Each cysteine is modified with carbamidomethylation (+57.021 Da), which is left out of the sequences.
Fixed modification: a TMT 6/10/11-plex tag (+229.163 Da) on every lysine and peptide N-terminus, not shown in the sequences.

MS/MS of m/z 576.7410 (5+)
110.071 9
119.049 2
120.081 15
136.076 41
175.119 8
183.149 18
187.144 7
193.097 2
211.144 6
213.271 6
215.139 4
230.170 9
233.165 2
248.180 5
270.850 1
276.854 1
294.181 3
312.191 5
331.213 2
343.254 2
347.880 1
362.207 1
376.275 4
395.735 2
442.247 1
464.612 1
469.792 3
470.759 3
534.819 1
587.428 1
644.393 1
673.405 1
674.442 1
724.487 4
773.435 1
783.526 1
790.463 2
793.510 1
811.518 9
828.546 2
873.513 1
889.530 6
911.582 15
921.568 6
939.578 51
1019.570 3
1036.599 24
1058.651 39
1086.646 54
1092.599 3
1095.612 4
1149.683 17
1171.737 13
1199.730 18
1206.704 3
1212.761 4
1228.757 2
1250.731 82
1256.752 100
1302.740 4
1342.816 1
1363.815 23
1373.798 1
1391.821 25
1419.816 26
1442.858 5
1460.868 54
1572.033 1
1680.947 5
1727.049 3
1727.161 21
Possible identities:
1. KHSQFIGYPITLFVEKER, very high
Calculated monoisotopic mass: 2878.6678 Da
Error: +0.3 ppm
Intensity explained: 89%
Taxon: Homo sapiens
Neutral mass: 2878.669 Da
Order taken from the database: K16-E17
Peak assignments:
y1 175.12
y3++ 331.21
y4 790.46
y4++ 395.74
y5 889.53
y6 1036.60
y7 1149.68
y8 1250.73
y9 1363.82
y10 1460.87
y12 1680.95
b1 587.43
b2 724.49
b3 811.52
b4 939.58
b5 1086.65
b6 1199.73
b7 1256.75
b8 1419.82
y3-NH3 644.39
y4-NH3 773.44
y6-NH3 1019.57
y9-H2O++ 673.41
y10-H2O 1442.86
b3-H2O 793.51
b4-H2O 921.57
b5-H2O++ 534.82
a3 783.53
a4 911.58
a5 1058.65
a6 1171.74
a7 1228.76
a8 1391.82
internal PI-CO 183.15
internal IT-CO 187.14
internal PI 211.14
internal IT 215.14
internal PIT-H2O 294.18
internal PIT 312.19
internal TLF 362.21
imm. H 110.07
imm. F 120.08
imm. Y 136.08
whole tag 230.17

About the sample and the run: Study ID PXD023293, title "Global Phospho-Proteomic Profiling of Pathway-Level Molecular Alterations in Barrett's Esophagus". Organism(s): Homo sapiens. Sample conditions: material: esophageal biopsy; multiplexed: Barrett's esophagus, paired adjacent normal and non-Barrett's control biopsies. Proteins were digested with trypsin. The mass spectrometer used for acquisition was Q Exactive HF-X. These are deconvoluted peaks, so an ion of higher charge, the precursor included, can appear at its 1+ m/z.